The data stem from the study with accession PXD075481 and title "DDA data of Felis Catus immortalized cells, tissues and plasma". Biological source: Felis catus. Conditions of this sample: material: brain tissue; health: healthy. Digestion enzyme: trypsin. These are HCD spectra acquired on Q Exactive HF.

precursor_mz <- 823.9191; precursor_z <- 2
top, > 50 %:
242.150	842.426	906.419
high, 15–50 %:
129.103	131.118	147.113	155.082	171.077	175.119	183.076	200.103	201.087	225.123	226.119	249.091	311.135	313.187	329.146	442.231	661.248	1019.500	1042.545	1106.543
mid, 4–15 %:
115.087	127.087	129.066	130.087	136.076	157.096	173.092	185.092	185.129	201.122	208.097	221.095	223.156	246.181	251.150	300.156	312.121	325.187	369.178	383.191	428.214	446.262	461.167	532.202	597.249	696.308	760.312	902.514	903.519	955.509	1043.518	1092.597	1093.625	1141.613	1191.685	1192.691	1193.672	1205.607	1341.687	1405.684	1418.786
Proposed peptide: IQAEVSLPSM[Oxidation]EAEVK (prob. 99%)
PTMs: oxidation on M10
Formula: C70H119N17O26S
Theoretical neutral mass: 1645.8233 Da
Bond coverage: 9 of 14
Organism: Felis catus
Annotation: [(129.103, "y1-H2O"), (130.087, "y1-NH3"), (147.113, "y1"), (225.123, "b2-NH3"), (242.150, "b2"), (246.181, "y2"), (300.156, "AEV internal"), (311.135, "QAE-H2O internal"), (313.187, "b3"), (329.146, "QAE internal"), (428.214, "QAEV internal"), (442.231, "b4"), (446.262, "y4"), (461.167, "PSM[Oxidation]E internal"), (661.248, "PSM[Oxidation]EAE internal"), (842.426, "y8-CH4SO"), (906.419, "y8"), (955.509, "y9-CH4SO"), (1019.500, "y9"), (1042.545, "y10-CH4SO"), (1106.543, "y10"), (1141.613, "y11-CH4SO"), (1205.607, "y11"), (1341.687, "y13-CH4SO"), (1405.684, "y13")]